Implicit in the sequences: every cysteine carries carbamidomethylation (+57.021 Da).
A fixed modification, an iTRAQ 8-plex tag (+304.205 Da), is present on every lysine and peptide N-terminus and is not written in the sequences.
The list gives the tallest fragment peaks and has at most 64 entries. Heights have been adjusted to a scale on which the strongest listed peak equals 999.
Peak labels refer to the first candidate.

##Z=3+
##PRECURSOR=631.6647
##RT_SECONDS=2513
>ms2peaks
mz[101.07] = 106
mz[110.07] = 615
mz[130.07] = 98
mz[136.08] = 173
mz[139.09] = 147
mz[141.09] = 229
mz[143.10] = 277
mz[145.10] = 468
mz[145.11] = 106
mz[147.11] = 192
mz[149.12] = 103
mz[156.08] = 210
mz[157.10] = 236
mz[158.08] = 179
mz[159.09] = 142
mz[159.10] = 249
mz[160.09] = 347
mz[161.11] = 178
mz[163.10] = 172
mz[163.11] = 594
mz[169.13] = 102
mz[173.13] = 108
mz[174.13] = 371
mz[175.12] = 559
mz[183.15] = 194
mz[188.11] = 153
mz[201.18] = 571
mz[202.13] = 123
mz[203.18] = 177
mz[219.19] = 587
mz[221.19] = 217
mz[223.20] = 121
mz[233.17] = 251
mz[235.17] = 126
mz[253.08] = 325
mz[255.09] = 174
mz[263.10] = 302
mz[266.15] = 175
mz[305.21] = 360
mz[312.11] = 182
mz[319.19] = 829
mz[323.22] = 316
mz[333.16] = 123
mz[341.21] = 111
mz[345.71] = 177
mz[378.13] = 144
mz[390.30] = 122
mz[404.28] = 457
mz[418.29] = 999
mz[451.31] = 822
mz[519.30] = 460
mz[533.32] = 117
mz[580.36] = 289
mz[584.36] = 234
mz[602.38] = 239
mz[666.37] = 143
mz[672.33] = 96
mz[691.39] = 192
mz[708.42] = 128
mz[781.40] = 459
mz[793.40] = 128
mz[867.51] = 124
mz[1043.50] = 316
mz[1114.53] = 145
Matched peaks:
* 101.07 = Q immonium
* 345.71 = y3-H2O^2
* 378.13 = int. DFD
* 404.28 = b1
* 451.31 = y1
* 519.30 = b2
* 580.36 = y2
* 666.37 = b3
* 691.39 = y3-NH3
* 708.42 = y3
* 781.40 = b4
* 1043.50 = b6
* 1114.53 = b7
Peptide: VDFDFDAAQEK
Match confidence: 0.99
Runners-up: none
Modified residues: only the fixed ones
Molecular formula: C71[13C]14H129N19[15N]2O27
Calculated monoisotopic mass: 1891.9777 Da
Source protein: Eukaryotic translation initiation factor 3 subunit E (C7M84_023789, A0A423U309)
Position in protein: 300-310
Termini: one end was not made by the enzyme
Stretches of unproven order: F5-D6

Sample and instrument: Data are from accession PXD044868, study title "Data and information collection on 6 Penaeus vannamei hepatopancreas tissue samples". Source organism: Penaeus vannamei. The sample: material: hepatopancreas; treatment: white spot syndrome virus infection; time: 12 h post infection. The protease used was trypsin. Instrument: Q Exactive HF.